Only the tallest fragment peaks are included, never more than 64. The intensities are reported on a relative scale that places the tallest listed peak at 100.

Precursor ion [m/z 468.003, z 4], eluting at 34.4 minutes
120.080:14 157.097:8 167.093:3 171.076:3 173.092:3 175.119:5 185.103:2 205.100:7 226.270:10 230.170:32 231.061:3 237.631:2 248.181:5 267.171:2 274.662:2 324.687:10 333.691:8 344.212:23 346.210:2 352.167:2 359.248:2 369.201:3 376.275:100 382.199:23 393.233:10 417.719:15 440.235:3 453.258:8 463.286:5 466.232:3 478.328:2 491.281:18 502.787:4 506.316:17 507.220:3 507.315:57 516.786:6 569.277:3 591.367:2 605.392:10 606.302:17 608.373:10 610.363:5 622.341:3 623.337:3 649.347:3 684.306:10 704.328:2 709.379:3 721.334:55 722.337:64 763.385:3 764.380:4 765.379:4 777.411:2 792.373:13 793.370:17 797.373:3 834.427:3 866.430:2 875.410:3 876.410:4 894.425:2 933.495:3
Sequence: [TMT6plex]-RFDDAVVQSDMK[TMT6plex] (0.99)
Calculated monoisotopic mass: 1867.9868 Da
Explained intensity: 41%
Bonds covered: 10 of 11
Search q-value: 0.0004
Protein: Heat shock cognate 71 kDa protein (HSPA8, P11142)
Residues: 77-88
Measured neutral mass: 1867.983 Da
Matched peaks:
* 376.275 = y1
* 507.315 = y2
* 622.341 = y3
* 709.379 = y4
* 267.171 = b2++
* 324.687 = b3++
* 763.385 = b4
* 382.199 = b4++
* 834.427 = b5
* 417.719 = b5++
* 933.495 = b6
* 516.786 = b7++
* 359.248 = y1-NH3
* 120.080 = imm(F)
* 230.170 = whole tag

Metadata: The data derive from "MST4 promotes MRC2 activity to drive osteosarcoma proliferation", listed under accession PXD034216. Species: Homo sapiens. Recorded for this sample: strain: SaOS-2; material: osteosarcoma cells; tmt mix: MST4 overexpression and empty vector control, three replicates each. Enzyme used for proteolysis: trypsin. Data were collected with HCD fragmentation on Orbitrap Fusion.